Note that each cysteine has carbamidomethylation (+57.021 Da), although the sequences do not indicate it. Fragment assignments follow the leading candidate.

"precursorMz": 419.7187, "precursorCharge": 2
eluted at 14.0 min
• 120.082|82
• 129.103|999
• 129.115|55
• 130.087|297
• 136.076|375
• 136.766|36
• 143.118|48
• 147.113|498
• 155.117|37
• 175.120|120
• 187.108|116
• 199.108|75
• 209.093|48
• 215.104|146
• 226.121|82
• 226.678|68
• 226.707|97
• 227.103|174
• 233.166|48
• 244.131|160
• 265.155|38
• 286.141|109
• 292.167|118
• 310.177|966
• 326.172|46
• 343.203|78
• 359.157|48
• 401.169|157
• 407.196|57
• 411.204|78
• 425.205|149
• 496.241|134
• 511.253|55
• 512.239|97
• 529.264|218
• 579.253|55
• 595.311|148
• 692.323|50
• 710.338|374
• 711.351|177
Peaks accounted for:
129.103  y1-H2O
130.087  y1-NH3
136.076  imm. Y
147.113  y1
187.108  DV-CO internal
199.108  b4-NH3++
215.104  DV internal
226.121  b2-H2O
227.103  b2-NH3
244.131  b2
286.141  DVA internal
292.167  y2-H2O
310.177  y2
326.172  b3-NH3
343.203  b3
401.169  DVAD internal
407.196  y3-H2O
411.204  precursor-NH3++
425.205  y3
496.241  y4
511.253  b5-H2O
512.239  b5-NH3
529.264  b5
595.311  y5
692.323  b6
710.338  y6
Candidates, best first:
* KDVADYK (99%)
PTMs: none
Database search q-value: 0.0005
Protein: High mobility group protein B3 (HMGB3, O15347)
Protein's organism: Homo sapiens

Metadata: The sample comes from Homo sapiens. Experimental condition: strain: HEK293T; material: nuclear extract; extract: pull-down with biotinylated G4-containing core promoter DNA; treatment: vehicle (DMSO). Protease: trypsin. Instrument: Orbitrap Exploris 480, HCD.